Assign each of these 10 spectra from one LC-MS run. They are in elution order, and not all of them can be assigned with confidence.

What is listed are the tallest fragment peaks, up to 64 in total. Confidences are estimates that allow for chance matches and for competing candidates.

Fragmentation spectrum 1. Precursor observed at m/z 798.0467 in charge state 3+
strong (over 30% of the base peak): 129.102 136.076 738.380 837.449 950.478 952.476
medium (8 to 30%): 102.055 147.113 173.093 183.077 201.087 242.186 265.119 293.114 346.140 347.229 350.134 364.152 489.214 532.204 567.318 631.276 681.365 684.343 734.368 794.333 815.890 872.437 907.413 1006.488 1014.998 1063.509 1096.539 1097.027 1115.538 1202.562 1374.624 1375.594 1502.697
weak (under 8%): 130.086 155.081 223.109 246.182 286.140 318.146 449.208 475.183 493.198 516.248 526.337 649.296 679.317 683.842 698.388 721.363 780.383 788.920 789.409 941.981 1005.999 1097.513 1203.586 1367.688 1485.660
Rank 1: EAYEGVIKQGDSYDVGNGYTVK
Probability correct: 99%
Theoretical neutral mass: 2391.1230 Da | Mass error: -2.0 ppm | Bonds covered: 17 of 21 | Protein: S-layer protein (slp, Q6M088)
Fragment assignments: 102.055 is a1+ | 129.102 is y1-H2O+ | 130.086 is y1-NH3+ | 136.076 is immonium Y | 147.113 is y1+ | 173.093 is a2+ | 183.077 is b2-H2O+ | 201.087 is b2+ | 242.186 is int. IK | 246.182 is y2+ | 265.119 is int. YT | 286.140 is int. EGV | 293.114 is int. YE | 346.140 is b3-H2O+ | 347.229 is y3+ | 350.134 is int. YEG | 364.152 is b3+ | 449.208 is int. YEGV | 475.183 is b4-H2O+ | 493.198 is b4+ | 532.204 is b5-H2O+ | 567.318 is y5+ | 631.276 is b6-H2O+ | 681.365 is y6+ | 721.363 is y7-NH3+ | 738.380 is y7+ | 815.890 is y15++ | 837.449 is y8+ | 872.437 is y16++ | 950.478 is y18++ | 952.476 is y9+ | 1005.999 is y19-H2O++ | 1006.488 is y19-NH3++ | 1014.998 is y19++ | 1096.539 is y20++ | 1115.538 is y10+ | 1202.562 is y11+ | 1374.624 is y13+ | 1485.660 is y14-NH3+ | 1502.697 is y14+

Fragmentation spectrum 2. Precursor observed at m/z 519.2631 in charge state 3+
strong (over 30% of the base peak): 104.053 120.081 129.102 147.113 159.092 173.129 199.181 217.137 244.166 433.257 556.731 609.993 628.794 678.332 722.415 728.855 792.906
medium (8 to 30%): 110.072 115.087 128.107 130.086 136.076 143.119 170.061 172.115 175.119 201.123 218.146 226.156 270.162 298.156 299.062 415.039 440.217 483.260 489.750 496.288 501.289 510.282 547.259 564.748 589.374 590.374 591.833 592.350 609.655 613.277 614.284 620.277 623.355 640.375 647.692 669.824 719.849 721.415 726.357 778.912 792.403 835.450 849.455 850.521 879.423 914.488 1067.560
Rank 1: VTVYDVPANDLIAK, carrying a calcium ion in place of two protons (+37.947 Da) at an undetermined site
Probability correct: 90%
Protein: Small ribosomal subunit protein eS19 (rps19e, Q6M0W2)
Fragment assignments: 129.102 is y1-H2O+ | 130.086 is y1-NH3+ | 136.076 is immonium Y | 147.113 is y1+ | 173.129 is a2+ | 201.123 is b2+ | 218.146 is y2+ | 440.217 is y8++ | 489.750 is y9++ | 547.259 is y10++ | 620.277 is y11-NH3++ | 628.794 is y11++ | 669.824 is y12-NH3++ | 678.332 is y12++ | 719.849 is y13-H2O++ | 728.855 is y13++ | 879.423 is y8+

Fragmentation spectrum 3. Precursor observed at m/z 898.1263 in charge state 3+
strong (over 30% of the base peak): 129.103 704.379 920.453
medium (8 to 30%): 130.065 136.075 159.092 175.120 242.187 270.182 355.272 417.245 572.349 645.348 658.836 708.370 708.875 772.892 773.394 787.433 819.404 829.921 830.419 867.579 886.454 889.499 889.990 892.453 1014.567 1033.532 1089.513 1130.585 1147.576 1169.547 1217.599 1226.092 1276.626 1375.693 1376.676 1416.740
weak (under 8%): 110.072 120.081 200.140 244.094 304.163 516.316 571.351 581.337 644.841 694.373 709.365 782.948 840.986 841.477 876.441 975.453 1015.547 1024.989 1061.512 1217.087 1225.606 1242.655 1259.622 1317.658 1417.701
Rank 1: IKITDANKDMWVENITDGMVIER isolated at M+1
Probability correct: 85%
Close rivals: IKITDAN[Deamidated]KDMWVENITDGMVIER [10%]
Theoretical neutral mass: 2690.3408 Da | Bonds covered: 15 of 22 | Protein: DNA-directed RNA polymerase subunit Rpo1N (rpoA1, Q6LXI8)
Fragment assignments for the leading candidate: 159.092 is immonium W | 175.120 is y1+ | 242.187 is b2+ | 244.094 is int. EN | 304.163 is y2+ | 355.272 is b3+ | 417.245 is y3+ | 516.316 is y4+ | 571.351 is b5+ | 658.836 is b11++ | 704.379 is y6+ | 708.370 is b12++ | 708.875 is b12++ 13C | 772.892 is b13++ | 773.394 is b13++ 13C | 819.404 is y7+ | 829.921 is b14++ | 830.419 is b14++ 13C | 886.454 is b15++ | 920.453 is y8+ | 1033.532 is y9+ | 1130.585 is b10+ | 1147.576 is y10+ | 1217.087 is y21-NH3++ | 1217.599 is y21-NH3++ 13C | 1225.606 is y21++ | 1276.626 is y11+ | 1375.693 is y12+

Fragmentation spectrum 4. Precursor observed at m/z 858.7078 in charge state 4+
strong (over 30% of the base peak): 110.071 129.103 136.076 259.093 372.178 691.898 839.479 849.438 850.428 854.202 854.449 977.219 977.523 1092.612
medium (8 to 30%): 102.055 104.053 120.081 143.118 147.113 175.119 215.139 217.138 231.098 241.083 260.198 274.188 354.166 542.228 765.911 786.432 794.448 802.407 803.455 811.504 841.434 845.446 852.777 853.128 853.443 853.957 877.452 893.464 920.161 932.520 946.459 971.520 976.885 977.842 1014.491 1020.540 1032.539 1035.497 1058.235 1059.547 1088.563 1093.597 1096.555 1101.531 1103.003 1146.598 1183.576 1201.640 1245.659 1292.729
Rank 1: EEIMGIFEKYNKDEVTIVTVGSHTSLHILK isolated at M+1
Probability correct: 85%
Close rivals: other [15%]
Theoretical neutral mass: 3429.7854 Da | Bonds covered: 10 of 29 | Protein: 5-formaminoimidazole-4-carboxamide-1-(beta)-D-ribofuranosyl 5'-monophosphate synthetase (purP, Q6LXH8)
Fragment assignments: 102.055 is a1+ | 104.053 is immonium M | 110.071 is immonium H | 120.081 is immonium F | 129.103 is y1-H2O+ | 136.076 is immonium Y | 147.113 is y1+ | 231.098 is a2+ | 241.083 is b2-H2O+ | 259.093 is b2+ | 260.198 is y2+ | 354.166 is b3-H2O+ | 372.178 is b3+ | 542.228 is b5-H2O+ | 803.455 is y15++ | 811.504 is y7+ | 853.957 is prec-H2O++++ | 854.202 is prec-NH3++++ | 854.449 is prec-NH3++++ 13C | 920.161 is y24+++ | 976.885 is y26+++ | 977.219 is y26+++ 13C | 1020.540 is y27+++ | 1058.235 is y28+++ | 1092.612 is y10+ | 1292.729 is y12+

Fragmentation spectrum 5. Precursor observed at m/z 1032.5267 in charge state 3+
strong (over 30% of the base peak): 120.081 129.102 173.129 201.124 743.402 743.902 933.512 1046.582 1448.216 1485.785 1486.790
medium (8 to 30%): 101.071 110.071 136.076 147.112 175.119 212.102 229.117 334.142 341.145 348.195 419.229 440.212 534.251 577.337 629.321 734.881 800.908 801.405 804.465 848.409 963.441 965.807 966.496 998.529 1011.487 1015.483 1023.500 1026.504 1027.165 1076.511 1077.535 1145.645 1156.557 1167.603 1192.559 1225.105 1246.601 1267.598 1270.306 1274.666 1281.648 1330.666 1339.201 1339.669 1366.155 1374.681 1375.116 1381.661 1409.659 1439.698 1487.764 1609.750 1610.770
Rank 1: TVFADIDEKTFN[Deamidated]IDPNEVLENINSKTK
Probability correct: 35%
Close rivals: TVFADIDEKTFNIDPN[Deamidated]EVLENINSKTK [35%]; other [30%]
Fragment assignments for the leading candidate: 120.081 is immonium F | 129.102 is y1-H2O+ | 147.112 is y1+ | 173.129 is a2+ | 201.124 is b2+ | 212.102 is int. PN | 229.117 is int. DI | 334.142 is int. FAD | 341.145 is int. PNE | 348.195 is b3+ | 419.229 is b4+ | 440.212 is int. IDPN | 534.251 is b5+ | 577.337 is y5+ | 629.321 is b6-H2O+ | 734.881 is y13-NH3++ | 743.402 is y13++ | 743.902 is y13++ 13C | 800.908 is y14++ | 801.405 is y14++ 13C | 804.465 is y7+ | 933.512 is y8+ | 965.807 is y25+++ | 1026.504 is prec-H2O+++ | 1046.582 is y9+ | 1145.645 is y10+ | 1167.603 is y20++ | 1225.105 is y21++ | 1267.598 is b11+ | 1281.648 is y22++ | 1330.666 is y23-NH3++ | 1366.155 is y24-NH3++ | 1374.681 is y24++ | 1439.698 is y25-NH3++ | 1448.216 is y25++ | 1485.785 is y13+ | 1486.790 is y13+ 13C | 1610.770 is b14+

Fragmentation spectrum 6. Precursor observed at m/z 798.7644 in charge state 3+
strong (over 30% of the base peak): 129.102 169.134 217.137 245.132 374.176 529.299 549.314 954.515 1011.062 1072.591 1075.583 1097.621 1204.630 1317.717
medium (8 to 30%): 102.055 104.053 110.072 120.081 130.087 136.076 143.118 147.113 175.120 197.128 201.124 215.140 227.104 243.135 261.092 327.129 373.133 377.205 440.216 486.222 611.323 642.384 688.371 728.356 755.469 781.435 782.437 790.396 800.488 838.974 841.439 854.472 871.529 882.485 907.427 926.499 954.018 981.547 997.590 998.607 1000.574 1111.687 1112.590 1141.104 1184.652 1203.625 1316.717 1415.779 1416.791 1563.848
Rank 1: LMEIGSSLFVIMPEKLEVTEK isolated at M+1
Probability correct: 80%
Close rivals: LMEIGSSLFVLMPEKLEVTEK isolated at M+1 [10%]
Fragment assignments for the leading candidate: 102.055 is immonium E | 104.053 is immonium M | 120.081 is immonium F | 129.102 is y1-H2O+ | 130.087 is y1-NH3+ | 147.113 is y1+ | 217.137 is a2+ | 245.132 is b2+ | 374.176 is b3+ | 377.205 is y3+ | 954.018 is y17++ | 954.515 is y17++ 13C | 1072.591 is y9+ | 1203.625 is y10+ | 1204.630 is y10+ 13C | 1316.717 is y11+ | 1317.717 is y11+ 13C | 1415.779 is y12+ | 1416.791 is y12+ 13C

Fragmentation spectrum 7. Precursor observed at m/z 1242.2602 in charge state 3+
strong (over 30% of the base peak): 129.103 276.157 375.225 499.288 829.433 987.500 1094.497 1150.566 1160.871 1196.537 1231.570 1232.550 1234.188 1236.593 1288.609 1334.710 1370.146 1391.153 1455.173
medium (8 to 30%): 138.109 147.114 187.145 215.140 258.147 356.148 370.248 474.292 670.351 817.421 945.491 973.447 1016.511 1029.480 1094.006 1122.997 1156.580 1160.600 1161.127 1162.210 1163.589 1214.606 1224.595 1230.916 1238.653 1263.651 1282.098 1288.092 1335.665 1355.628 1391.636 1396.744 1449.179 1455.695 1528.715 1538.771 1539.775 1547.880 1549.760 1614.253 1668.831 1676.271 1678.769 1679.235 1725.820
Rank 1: AGLKEGNFGAAFGNVDENMLEGFALYGTPEEVVEK with a sodium ion in place of a proton (+21.982 Da) (unlocalised)
Probability correct: 90%
Protein: 5,10-methylenetetrahydromethanopterin reductase (mer, Q6M159)
Fragment assignments: 129.103 is y1-H2O+ | 147.114 is y1+ | 258.147 is y2-H2O+ | 276.157 is y2+ | 356.148 is int. PEE | 370.248 is b4+ | 375.225 is y3+ | 474.292 is y4+ | 499.288 is b5+ | 670.351 is b7+ | 817.421 is b8+ | 829.433 is y7+ | 945.491 is b10+ | 987.500 is y9+ | 1016.511 is b11+ | 1029.480 is b20++ | 1094.006 is b21++ | 1150.566 is y10+ | 1163.589 is b12+ | 1231.570 is b24++ | 1236.593 is prec-NH3+++ | 1263.651 is y11+ | 1288.092 is b25++ | 1334.710 is y12+ | 1538.771 is y14+ | 1539.775 is y14+ 13C

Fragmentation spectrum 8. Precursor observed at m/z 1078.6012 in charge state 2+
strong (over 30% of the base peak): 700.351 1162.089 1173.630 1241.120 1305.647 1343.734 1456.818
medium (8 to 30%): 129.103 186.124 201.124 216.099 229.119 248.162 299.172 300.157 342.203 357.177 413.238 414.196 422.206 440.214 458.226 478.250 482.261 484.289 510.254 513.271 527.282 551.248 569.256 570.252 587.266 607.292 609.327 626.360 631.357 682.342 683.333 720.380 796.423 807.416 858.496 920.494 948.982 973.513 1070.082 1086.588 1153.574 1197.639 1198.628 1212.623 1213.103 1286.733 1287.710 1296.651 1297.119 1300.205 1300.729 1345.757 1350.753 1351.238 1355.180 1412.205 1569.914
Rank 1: ELNTELIGLSIDQVFSHIK
Probability correct: 90%
Theoretical neutral mass: 2155.1525 Da | Mass error: +16.4 ppm | Bonds covered: 11 of 18 | Protein: Peroxiredoxin (MMP1174, Q6LY19)
Fragment assignments: 129.103 is y1-H2O+ | 201.124 is int. LS | 216.099 is int. NT | 229.119 is int. ID | 357.177 is b3+ | 413.238 is int. ELIG | 440.214 is b4-H2O+ | 458.226 is b4+ | 484.289 is y4+ | 569.256 is b5-H2O+ | 587.266 is b5+ | 631.357 is y5+ | 682.342 is b6-H2O+ | 683.333 is b6-NH3+ | 700.351 is b6+ | 948.982 is b17++ | 973.513 is y8+ | 1070.082 is prec-NH3++ | 1086.588 is y9+ | 1173.630 is y10+ | 1343.734 is y12+ | 1456.818 is y13+ | 1569.914 is y14+

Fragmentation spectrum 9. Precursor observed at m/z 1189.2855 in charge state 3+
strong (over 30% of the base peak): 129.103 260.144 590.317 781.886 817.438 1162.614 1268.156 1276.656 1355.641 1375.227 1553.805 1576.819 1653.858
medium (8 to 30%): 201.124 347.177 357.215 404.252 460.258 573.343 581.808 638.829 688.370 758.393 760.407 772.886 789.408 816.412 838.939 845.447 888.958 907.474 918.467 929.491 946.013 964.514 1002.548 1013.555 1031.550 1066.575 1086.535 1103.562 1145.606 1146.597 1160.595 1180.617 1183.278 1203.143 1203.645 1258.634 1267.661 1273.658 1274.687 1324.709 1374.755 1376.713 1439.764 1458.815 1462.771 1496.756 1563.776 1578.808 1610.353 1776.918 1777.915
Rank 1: MKSILDETIELSSDLISINSVNPTFGGIGEKEK isolated at M+1
Probability correct: 50%
Close rivals: MKSILDETIELSSDLISIN[Deamidated]SVNPTFGGIGEKEK [10%]; other [40%]
Fragment assignments for the leading candidate: 129.103 is y1-H2O+ | 201.124 is int. SI | 260.144 is b2+ | 347.177 is b3+ | 404.252 is y3+ | 460.258 is b4+ | 573.343 is b5+ | 581.808 is y11++ | 590.317 is y5+ | 638.829 is y12++ | 688.370 is b6+ | 760.407 is y7+ | 772.886 is b14-H2O++ | 781.886 is b14++ | 817.438 is y8+ | 845.447 is y16++ | 888.958 is y17++ | 918.467 is b8+ | 929.491 is b17-H2O++ | 964.514 is y9+ | 1031.550 is b9+ | 1145.606 is y11-NH3+ | 1146.597 is y22++ | 1160.595 is b10+ | 1162.614 is y11+ | 1183.278 is prec-NH3+++ | 1203.143 is y23++ | 1203.645 is y23++ 13C | 1258.634 is y12-H2O+ | 1267.661 is y24++ | 1268.156 is y24++ 13C | 1273.658 is b11+ | 1276.656 is y12+ | 1462.771 is y14+ | 1496.756 is y28++ | 1576.819 is y15+ | 1776.918 is y17+ | 1777.915 is y17+ 13C

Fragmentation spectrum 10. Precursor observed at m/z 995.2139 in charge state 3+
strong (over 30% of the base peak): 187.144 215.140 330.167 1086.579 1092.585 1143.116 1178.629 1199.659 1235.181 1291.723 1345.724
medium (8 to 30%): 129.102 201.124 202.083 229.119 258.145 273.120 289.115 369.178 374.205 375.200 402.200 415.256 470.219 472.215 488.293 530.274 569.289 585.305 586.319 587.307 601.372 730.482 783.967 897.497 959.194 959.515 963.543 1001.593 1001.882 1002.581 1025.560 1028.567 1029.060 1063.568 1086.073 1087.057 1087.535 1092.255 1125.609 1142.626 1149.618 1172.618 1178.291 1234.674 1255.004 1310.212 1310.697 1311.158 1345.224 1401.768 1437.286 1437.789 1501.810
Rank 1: SSNIIALIDMMEVPAVQLQ[Deamidated]EIRDKIR
Probability correct: 45%
Close rivals: SSNIIALIDMMEVPAVQ[Deamidated]LQEIRDKIR [45%]; other [10%]
Protein: Large ribosomal subunit protein uL10 (rpl10, Q6M0L1)
Fragment assignments for the leading candidate: 289.115 is b3+ | 374.205 is a4+ | 402.200 is b4+ | 569.289 is b6-NH3+ | 586.319 is b6+ | 783.967 is y13++ | 963.543 is y16++ | 1029.060 is y17++ | 1086.579 is y18++ | 1143.116 is y19++ | 1199.659 is y20++ | 1235.181 is y21++ | 1291.723 is y22++

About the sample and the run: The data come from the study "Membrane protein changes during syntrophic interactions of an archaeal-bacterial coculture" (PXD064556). Species in the dataset: Nitratidesulfovibrio vulgaris str. Hildenborough and Methanococcus maripaludis S2. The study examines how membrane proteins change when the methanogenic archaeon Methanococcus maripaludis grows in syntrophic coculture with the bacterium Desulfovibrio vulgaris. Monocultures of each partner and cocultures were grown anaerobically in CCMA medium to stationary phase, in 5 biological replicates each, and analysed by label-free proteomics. Experimental condition: treatment: monoculture; material: whole cells; medium: CCMA medium, anaerobic, 37 °C; time: stationary phase. The digest was prepared with trypsin. Acquisition: HCD on Orbitrap Exploris 480.